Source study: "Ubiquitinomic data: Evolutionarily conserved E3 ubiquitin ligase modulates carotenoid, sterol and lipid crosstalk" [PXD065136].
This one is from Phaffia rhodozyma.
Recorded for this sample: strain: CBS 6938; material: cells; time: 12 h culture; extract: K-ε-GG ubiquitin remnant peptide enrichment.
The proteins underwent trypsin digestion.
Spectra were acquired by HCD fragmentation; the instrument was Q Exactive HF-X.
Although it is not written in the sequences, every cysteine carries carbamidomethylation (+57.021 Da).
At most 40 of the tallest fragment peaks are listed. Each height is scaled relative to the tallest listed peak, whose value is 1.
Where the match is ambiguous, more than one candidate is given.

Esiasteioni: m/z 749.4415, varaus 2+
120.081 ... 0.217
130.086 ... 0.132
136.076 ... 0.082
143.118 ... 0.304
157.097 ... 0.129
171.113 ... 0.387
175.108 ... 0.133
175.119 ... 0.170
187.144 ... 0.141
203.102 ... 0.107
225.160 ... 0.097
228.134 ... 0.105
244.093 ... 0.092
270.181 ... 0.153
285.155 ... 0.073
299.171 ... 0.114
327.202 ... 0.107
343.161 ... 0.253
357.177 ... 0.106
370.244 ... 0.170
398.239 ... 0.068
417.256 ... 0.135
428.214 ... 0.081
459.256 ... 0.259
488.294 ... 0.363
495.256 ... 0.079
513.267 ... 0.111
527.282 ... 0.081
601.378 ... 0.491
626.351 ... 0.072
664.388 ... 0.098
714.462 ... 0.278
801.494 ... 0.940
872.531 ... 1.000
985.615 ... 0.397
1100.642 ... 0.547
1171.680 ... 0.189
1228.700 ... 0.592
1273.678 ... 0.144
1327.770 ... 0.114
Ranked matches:
1. GIVGADLASILAK(+114.04)R (0.99)
Modifications: a diglycine remnant of ubiquitin on K13
Theoretical neutral mass: 1496.8675 Da
Mass error: +0.6 ppm
Intensity explained: 82%
Bond coverage: 12 of 13
Neutral mass: 1496.868 Da
Order not fixed by the main ion series: G1-I2
Peak assignments: 872.53 (y(7)), 801.49 (y(6)), 1228.70 (y(11)), 1100.64 (y(9)), 601.38 (y(4)), 985.62 (y(8)), 171.11 (b(2)), 488.29 (y(3)), 143.12 (a(2)), 714.46 (y(5)), 343.16 (internal VGAD), 1171.68 (y(10)), 175.12 (y(1)), 370.24 (a(5)), 270.18 (b(3)), 417.26 (y(2)), 157.10 (internal VG), 1327.77 (y(12)), 513.27 (b(6)), 327.20 (b(4)), 357.18 (internal GADL), 228.13 (internal VGA), 664.39 (y(12)++), 244.09 (internal GAD), 495.26 (b(6)-H2O), 626.35 (b(7)), 398.24 (b(5))